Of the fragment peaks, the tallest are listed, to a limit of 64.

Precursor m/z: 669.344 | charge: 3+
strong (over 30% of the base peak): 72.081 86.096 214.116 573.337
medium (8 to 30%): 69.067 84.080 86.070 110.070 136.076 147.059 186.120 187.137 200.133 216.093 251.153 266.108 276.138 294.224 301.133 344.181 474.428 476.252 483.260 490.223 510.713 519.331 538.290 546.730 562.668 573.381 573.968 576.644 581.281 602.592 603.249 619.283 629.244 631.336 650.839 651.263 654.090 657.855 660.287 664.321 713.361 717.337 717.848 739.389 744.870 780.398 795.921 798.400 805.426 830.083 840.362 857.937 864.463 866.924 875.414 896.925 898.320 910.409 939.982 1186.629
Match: DYHLYREDDILGILRD [high]
Mods: none
Calculated monoisotopic mass: 2004.9905 Da
Backbone bonds with an ion: 5 of 15
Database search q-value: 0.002
Residues the ladder does not order: D1-Y2, R6-L11, G12-D16
Ion assignments:
| m/z | ion |
|---|---|
| 86.096 | imm. L/I |
| 110.070 | imm. H |
| 136.076 | imm. Y |
| 573.337 | y5 |
| 576.644 | y14(3+) |
| 657.855 | y11(2+) |
| 717.337 | b11(2+) |
| 739.389 | y12(2+) |
| 795.921 | y13(2+) |
| 864.463 | y14(2+) |

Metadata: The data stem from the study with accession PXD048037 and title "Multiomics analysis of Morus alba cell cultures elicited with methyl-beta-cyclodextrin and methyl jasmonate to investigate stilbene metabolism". Species sampled: Morus alba. Conditions of this sample: material: suspension culture cells; extract: total protein, phenol extraction, tryptic digest; time: 24 h. The digestion used trypsin. These are CID spectra acquired on 6550 iFunnel Q-TOF LC/MS.